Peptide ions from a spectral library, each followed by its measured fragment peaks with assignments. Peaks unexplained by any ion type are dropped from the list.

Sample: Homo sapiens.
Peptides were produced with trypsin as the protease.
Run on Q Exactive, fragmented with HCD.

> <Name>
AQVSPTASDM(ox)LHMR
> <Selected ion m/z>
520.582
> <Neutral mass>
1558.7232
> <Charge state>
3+
m/z       Height    assignment
200.1028  999       b2
587.7697  472       y10^2+
183.0764  468       b2-17
905.3952  377       y7
976.4302  365       y8
912.4340  324       y8-64
175.1189  297       y1
1077.4795 290       y9
841.3965  263       y7-64
1013.4813 237       y9-64
555.7706  202       y10-64^2+
171.1126  185       internal PT-28
443.2181  170       y3
306.1591  150       y2
157.0971  150       internal SP-28
631.2857  146       y11^2+
199.1077  144       internal PT
488.7197  133       y8^2+
539.2432  132       y9^2+
181.0970  126       internal PT-18
703.3369  122       y5
818.3632  113       y6
185.0920  112       internal SP
639.3398  111       y5-64
299.1714  110       b3
101.0712  95        immonium Q
754.3664  94        y6-64
110.0714  91        immonium H
530.2386  87        y9-18^2+
1110.5336 77        y10-64
//
P(correct): 0.99

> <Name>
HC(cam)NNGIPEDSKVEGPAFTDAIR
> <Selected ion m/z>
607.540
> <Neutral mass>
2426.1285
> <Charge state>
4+
m/z       Height    assignment
583.2030  999       b5
866.4291  415       y16^2+
947.4927  381       y9
1076.5350 367       y10
292.1053  347       b5^2+
696.2875  297       b6
1175.6034 268       y11
175.1188  236       y1
263.5948  232       b4^2+
575.3138  196       y5
722.3817  183       y6
120.0808  180       immonium F
359.2396  179       y3
577.9553  174       y16^3+
203.0662  162       internal DS
890.4715  156       y8
557.2560  151       internal PEDSK
668.2915  146       a6
110.0714  140       immonium H
656.3233  133       internal PEDSKV
342.1294  123       internal PED
288.2024  122       y2
474.2679  122       y4
298.0967  120       b2
199.1075  108       internal PE-28
227.1024  94        internal PE
793.4178  91        y7
//
P(correct): 0.99

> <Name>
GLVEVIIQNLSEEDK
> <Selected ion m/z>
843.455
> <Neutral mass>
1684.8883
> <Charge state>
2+
m/z       Height    assignment
1188.6086 999       y10
1075.5242 989       y9
399.2234  530       b4
962.4409  468       y8
834.3820  450       y7
229.1182  411       internal VE
270.1809  405       b3
1287.6779 403       y11
498.2915  392       b5
607.2559  380       y5
945.4151  372       y8-17
1416.7190 266       y12
171.1127  256       b2
611.3755  185       b6
143.1177  175       a2
720.3393  175       y6
328.1861  168       internal VEV
371.2285  154       a4
470.2973  146       a5
520.2241  131       y4
262.1395  129       y2
944.4288  114       y8-18
381.2127  112       b4-18
201.1233  100       internal LS
391.1817  94        y3
373.1711  85        y3-18
342.2021  83        internal LVE
356.1925  76        internal IQN
1171.5836 74        y10-17
480.2811  68        b5-18
583.3829  64        a6
502.2138  62        y4-18
147.1126  62        y1
213.1594  62        internal LV
469.2766  60        internal IIQN
//
P(correct): 0.99